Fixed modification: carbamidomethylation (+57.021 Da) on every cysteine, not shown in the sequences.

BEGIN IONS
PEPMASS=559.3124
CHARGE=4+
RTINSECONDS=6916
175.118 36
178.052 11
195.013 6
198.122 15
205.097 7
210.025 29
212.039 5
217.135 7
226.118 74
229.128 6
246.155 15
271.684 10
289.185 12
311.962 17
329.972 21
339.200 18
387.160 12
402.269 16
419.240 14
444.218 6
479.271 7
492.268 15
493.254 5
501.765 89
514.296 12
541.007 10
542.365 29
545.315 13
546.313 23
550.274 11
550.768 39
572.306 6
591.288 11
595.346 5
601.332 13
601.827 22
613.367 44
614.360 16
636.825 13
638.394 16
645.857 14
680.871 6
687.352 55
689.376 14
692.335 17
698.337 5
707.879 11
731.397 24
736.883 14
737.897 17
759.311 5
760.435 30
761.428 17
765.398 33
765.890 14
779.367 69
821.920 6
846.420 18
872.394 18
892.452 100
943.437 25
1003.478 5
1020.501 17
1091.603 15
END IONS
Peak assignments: 289.185 -> y3+ +AAK, 402.269 -> y4+ +I, 638.394 -> y6+ +HV, 1091.603 -> y11+, 546.313 -> y11++, 645.857 -> y13++ +AQ, 689.376 -> y14++ +S, 737.897 -> y15++ +P, 492.268 -> y15+++, 514.296 -> b5+, 613.367 -> b6+ +V, 760.435 -> b7+ +F, 572.306 -> b11++, 601.332 -> y12-H2O++, 601.827 -> y12-NH3++, 680.871 -> y14-NH3++, 339.200 -> b3-NH3+, 595.346 -> b6-H2O+
Leading candidate: KLNSAVFPSAQGGPLEHVIAAK (90%)
PTMs: none | Elemental formula: C101H164N28O29 | Error: -0.6 ppm | Share of listed intensity explained: 23% | Bond coverage: 9 of 21 | Protein match: Serine hydroxymethyltransferase 3 (glyA3, Q9HVI7) | Measured neutral mass: 2233.220 Da

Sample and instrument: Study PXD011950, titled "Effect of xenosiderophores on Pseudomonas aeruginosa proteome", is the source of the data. The sample was prepared from Pseudomonas aeruginosa PAO1. Recorded for this sample: strain: PAO1; material: cell lysate; medium: iron-starvation medium. Digestion: trypsin. The spectra were recorded on Q Exactive.